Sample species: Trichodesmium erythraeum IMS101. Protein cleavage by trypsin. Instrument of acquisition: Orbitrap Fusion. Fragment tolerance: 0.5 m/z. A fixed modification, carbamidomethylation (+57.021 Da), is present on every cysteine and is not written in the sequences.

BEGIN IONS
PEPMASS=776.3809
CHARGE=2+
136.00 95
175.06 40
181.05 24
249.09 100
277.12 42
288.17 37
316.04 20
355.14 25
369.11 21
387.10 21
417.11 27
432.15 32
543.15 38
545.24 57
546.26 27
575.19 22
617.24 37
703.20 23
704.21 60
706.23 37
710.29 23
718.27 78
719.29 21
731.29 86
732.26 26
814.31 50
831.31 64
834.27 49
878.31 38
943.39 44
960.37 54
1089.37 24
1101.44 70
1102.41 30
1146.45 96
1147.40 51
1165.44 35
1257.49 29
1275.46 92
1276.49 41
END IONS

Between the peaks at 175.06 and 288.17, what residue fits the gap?
The gap comes to 113.11. The residue that fits is leucine or isoleucine (L/I), residue mass 113.08.

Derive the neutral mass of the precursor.
Take the m/z, subtract 1.00728, multiply what remains by 2, and you get 1550.747 Da.

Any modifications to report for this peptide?
Modifications to report: none.

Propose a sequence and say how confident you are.
YLEGEELTAEEIR (high)

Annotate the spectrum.
249.09 -> a2 | 1146.45 -> y10 | 1275.46 -> y11 | 718.27 -> y6 | 831.31 -> y7 | 545.24 -> y9²⁺ | 960.37 -> y8 | 1147.40 -> y10+i | 834.27 -> b7 | 277.12 -> b2 | 1276.49 -> y11+i | 175.06 -> y1 | 617.24 -> y5 | 288.17 -> y2 | 1257.49 -> y11-H2O | 417.11 -> y3 | 1089.37 -> y9 | 703.20 -> b6-H2O | 719.29 -> y6+i

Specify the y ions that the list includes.
y1, y2, y3, y5, y6, y7, y8, y9, y10 and y11.

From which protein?
Elongation factor G 1 (fusA1, Q118Z3), residues 229 to 241.